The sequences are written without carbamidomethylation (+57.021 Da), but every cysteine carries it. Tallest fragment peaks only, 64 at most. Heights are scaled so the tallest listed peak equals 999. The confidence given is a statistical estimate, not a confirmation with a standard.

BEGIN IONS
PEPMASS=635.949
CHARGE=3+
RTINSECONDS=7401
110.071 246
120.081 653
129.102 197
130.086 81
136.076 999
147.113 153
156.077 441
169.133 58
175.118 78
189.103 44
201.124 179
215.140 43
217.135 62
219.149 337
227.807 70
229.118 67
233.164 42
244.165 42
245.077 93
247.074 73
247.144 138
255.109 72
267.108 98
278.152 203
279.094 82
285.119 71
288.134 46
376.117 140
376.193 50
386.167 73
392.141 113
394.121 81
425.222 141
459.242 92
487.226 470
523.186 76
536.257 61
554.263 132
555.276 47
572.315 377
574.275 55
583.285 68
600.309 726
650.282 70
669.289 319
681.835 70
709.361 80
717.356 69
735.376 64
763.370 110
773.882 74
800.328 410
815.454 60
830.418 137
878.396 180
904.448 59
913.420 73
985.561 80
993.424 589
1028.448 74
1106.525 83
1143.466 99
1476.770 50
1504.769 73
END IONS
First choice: DRSQLYDDLMDEFMK
Est. probability: 99%
Formula: C81H124N20O29S2; Backbone bonds with an ion: 11 of 14; Taxon: Mus musculus; Observed mass: 1904.825 Da
Peak identities:
ion	m/z
y1	147.113
y2	278.152
y3	425.222
y4	554.263
y5	669.289
y6	800.328
y7	913.420
y8	1028.448
y9	1143.466
b4	487.226
b5	600.309
b6	763.370
b7	878.396
b8	993.424
y1-H2O	129.102
y1-NH3	130.086
y4-H2O	536.257
b2-NH3	255.109
b5-NH3	583.285
a5	572.315
a6	735.376
int. DL-CO	201.124
int. DL	229.118
int. DE	245.077
int. MD	247.074
int. YD	279.094
int. MDE	376.117
int. YDD	394.121
int. MDEF	523.186
immonium F	120.081
immonium Y	136.076

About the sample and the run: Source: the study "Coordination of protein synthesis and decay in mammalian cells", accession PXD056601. Sample organism: Mus musculus. Cleaved with trypsin. Instrument used: Orbitrap Exploris 480. Fragmentation used: HCD.